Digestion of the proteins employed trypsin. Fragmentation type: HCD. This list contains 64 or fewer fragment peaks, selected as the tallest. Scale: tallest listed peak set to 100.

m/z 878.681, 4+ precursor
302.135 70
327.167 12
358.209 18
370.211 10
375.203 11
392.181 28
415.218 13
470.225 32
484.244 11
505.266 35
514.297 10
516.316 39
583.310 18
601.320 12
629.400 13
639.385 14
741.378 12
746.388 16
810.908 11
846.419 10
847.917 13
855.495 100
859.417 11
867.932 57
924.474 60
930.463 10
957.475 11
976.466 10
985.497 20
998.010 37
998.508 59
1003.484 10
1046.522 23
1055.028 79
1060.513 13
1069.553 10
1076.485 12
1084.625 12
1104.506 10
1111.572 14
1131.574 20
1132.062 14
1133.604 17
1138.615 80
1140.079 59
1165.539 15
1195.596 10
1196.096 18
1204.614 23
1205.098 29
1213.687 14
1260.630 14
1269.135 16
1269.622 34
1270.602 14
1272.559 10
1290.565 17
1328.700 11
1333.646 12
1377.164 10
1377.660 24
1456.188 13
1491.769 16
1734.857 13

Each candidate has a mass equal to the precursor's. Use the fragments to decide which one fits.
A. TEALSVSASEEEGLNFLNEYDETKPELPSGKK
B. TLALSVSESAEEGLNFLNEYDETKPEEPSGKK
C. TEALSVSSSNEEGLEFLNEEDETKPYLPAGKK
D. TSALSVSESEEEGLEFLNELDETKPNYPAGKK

TEALSVSASEEEGLNFLNEYDETKPELPSGKK (A).

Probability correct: 99%
Peak annotations:
b3 302.135
int(PSGK) 370.211
int(LNF) 375.203
b4 415.218
b5-18 484.244
y5 516.316
b6-18 583.310
b6 601.320
y6 629.400
y19^3+ 741.378
y13^2+ 746.388
y14^2+ 810.908
b9 846.419
y8 855.495
y15-17^2+ 859.417
y15^2+ 867.932
y16^2+ 924.474
y17^2+ 998.010
y17^2+ M+1 998.508
y18-17^2+ 1046.522
y18^2+ 1055.028
y10 1084.625
b11 1104.506
y19^2+ 1111.572
y20-17^2+ 1131.574
y20^2+ 1140.079
y21-18^2+ 1195.596
y21-17^2+ 1196.096
y21^2+ 1204.614
y11 1213.687
y22^2+ 1269.135
b13-18 1272.559
b13 1290.565
y12 1328.700
y23^2+ 1333.646
y24^2+ 1377.164
y24^2+ M+1 1377.660
y26^2+ 1456.188
y13 1491.769
y15 1734.857